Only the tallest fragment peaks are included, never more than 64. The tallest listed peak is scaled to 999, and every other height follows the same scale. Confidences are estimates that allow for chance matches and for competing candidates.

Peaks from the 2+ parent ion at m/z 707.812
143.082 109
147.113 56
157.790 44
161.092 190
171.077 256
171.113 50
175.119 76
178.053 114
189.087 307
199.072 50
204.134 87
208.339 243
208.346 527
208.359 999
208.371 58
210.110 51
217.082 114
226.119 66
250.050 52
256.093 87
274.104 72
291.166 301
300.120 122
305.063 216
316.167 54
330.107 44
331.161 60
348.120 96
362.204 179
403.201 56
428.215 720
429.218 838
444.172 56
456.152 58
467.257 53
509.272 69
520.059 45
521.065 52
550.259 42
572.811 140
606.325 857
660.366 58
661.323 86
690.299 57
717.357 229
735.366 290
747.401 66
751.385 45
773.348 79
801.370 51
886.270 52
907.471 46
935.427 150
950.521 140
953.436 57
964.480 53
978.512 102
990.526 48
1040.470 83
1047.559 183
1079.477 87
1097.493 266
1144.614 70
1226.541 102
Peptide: TSEGSW(diox)EPFASGK
Match confidence: 90%
PTMs: dioxidation on W6
Monoisotopic mass: 1413.6048 Da
Cleavages seen: 11 of 12
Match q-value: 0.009
Protein: Transthyretin (Ttr, P07309)
Location: 56-68
Organism: Mus musculus
Observed mass: 1413.609 Da
Residues the ladder does not order: T1-S2
Assigned peaks:
143.082 109 none
147.113 56 y1
157.790 44 none
161.092 190 a2
171.077 256 b2-H2O
171.113 50 none
175.119 76 none
178.053 114 none
189.087 307 b2
199.072 50 none
204.134 87 y2
208.339 243 none
208.346 527 none
208.359 999 none
208.371 58 none
210.110 51 none
217.082 114 none
226.119 66 none
250.050 52 none
256.093 87 int(SEG-H2O)
274.104 72 int(SEG)
291.166 301 y3
300.120 122 b3-H2O
305.063 216 none
316.167 54 int(PFA)
330.107 44 none
331.161 60 none
348.120 96 none
362.204 179 y4
403.201 56 none
428.215 720 none
429.218 838 none
444.172 56 b5-H2O
456.152 58 none
467.257 53 none
509.272 69 y5
520.059 45 none
521.065 52 none
550.259 42 none
572.811 140 none
606.325 857 y6
660.366 58 none
661.323 86 none
690.299 57 none
717.357 229 y7-H2O
735.366 290 y7
747.401 66 none
751.385 45 none
773.348 79 none
801.370 51 none
886.270 52 none
907.471 46 none
935.427 150 y8-H2O
950.521 140 none
953.436 57 y8
964.480 53 none
978.512 102 none
990.526 48 none
1040.470 83 y9
1047.559 183 none
1079.477 87 y10-H2O
1097.493 266 y10
1144.614 70 none
1226.541 102 y11

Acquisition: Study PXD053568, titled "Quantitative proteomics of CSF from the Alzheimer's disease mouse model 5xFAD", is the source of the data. The sample under study is from Mus musculus. Experimental condition: material: cerebrospinal fluid. Digestion: trypsin. The mass spectrometer used was Q Exactive HF, with HCD as the fragmentation method.